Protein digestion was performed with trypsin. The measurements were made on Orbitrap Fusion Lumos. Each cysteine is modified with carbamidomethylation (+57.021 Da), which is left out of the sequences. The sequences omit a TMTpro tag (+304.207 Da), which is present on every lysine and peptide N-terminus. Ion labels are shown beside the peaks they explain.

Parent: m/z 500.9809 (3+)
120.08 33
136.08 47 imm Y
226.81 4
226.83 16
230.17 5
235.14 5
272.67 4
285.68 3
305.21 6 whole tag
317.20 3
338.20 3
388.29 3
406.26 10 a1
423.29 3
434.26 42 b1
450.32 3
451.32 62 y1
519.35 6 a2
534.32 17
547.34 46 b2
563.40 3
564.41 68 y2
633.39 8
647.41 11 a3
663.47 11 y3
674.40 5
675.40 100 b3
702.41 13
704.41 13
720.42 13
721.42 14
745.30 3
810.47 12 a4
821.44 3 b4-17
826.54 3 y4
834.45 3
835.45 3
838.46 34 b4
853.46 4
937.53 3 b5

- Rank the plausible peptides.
  ELQYVLK [very strong, 99%]

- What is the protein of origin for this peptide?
  Uncharacterized protein (Bd2109, Q6MLA6), residues 121 to 127.

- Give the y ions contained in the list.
  y1, y2, y3 and y4.

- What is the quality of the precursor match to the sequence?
  Expected m/z 500.9809; deviation 0.0 ppm.